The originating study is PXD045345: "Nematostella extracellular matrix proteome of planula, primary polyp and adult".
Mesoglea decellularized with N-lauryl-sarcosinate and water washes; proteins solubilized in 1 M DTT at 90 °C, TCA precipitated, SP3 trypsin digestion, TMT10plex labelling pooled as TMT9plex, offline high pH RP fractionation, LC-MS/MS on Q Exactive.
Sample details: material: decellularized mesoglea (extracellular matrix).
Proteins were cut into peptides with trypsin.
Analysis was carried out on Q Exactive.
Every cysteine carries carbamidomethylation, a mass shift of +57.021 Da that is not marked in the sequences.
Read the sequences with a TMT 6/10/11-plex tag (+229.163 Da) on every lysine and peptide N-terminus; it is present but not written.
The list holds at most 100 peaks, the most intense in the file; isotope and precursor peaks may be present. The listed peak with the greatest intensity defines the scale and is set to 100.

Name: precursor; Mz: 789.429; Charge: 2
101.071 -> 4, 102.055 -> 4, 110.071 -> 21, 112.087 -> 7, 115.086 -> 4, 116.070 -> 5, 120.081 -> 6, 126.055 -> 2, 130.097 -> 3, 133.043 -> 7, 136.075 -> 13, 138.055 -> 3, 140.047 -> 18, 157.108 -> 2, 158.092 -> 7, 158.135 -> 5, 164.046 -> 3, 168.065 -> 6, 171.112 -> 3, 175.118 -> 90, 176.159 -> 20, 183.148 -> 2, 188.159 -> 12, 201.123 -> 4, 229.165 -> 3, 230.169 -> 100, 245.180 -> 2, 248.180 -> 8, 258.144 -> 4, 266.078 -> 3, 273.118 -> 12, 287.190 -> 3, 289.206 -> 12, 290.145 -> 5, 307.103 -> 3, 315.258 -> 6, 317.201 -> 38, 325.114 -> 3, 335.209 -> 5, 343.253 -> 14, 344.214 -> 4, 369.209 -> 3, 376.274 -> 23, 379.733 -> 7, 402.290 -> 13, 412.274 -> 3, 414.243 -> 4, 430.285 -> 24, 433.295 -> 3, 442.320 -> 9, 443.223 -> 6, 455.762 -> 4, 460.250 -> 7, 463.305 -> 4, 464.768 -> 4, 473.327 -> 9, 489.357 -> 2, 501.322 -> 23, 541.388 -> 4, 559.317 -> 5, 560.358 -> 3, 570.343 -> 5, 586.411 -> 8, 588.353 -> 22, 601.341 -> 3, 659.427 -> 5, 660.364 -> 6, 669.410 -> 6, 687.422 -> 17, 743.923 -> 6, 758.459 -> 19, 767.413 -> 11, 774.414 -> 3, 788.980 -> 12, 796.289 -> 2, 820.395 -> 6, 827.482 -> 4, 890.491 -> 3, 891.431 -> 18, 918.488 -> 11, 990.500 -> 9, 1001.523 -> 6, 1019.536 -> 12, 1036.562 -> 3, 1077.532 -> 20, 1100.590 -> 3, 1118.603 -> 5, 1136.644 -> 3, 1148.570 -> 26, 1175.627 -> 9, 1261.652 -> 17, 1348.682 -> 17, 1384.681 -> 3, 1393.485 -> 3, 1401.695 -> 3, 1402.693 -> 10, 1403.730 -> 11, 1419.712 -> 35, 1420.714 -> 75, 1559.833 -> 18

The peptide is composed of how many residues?
A total of 13 residues.

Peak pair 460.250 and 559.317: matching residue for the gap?
Measured gap 99.067 versus residue mass 99.068: a match to valine (V).

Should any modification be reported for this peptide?
None to report.

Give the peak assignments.
m/z 112.087: imm R-NH3
m/z 133.043: imm C(cam)
m/z 157.108: y1-H2O+
m/z 158.092: y1-NH3+
m/z 171.112: internal-VA
m/z 175.118: y1+
m/z 201.123: internal-TV
m/z 230.169: whole tag
m/z 258.144: internal-ASV
m/z 273.118: y2-NH3+
m/z 289.206: a1+
m/z 290.145: y2+
m/z 317.201: b1+
m/z 402.290: a2+
m/z 412.274: b2-H2O+
m/z 430.285: b2+
m/z 443.223: y4-NH3+
m/z 460.250: y4+
m/z 473.327: a3+
m/z 501.322: b3+
m/z 559.317: y5+
m/z 560.358: a4+
m/z 570.343: b4-H2O+
m/z 588.353: b4+
m/z 659.427: a5+
m/z 660.364: y6+
m/z 669.410: b5-H2O+
m/z 687.422: b5+
m/z 758.459: b6+
m/z 820.395: y7+
m/z 890.491: a7+
m/z 891.431: y8+
m/z 918.488: b7+
m/z 990.500: y9+
m/z 1001.523: b8-H2O+
m/z 1019.536: b8+
m/z 1077.532: y10+
m/z 1100.590: b9-H2O+
m/z 1118.603: b9+
m/z 1148.570: y11+
m/z 1175.627: b10+
m/z 1261.652: y12+
m/z 1403.730: b12+

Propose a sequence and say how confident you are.
- SLASVACTVGIDR (confident, 99%)

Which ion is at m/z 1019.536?
mz=1019.536; ion=b8+; description=the first 8 residues (SLASVACT), charge 1+

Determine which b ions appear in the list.
b1, b2, b3, b4, b5, b6, b7, b8, b9, b10 and b12.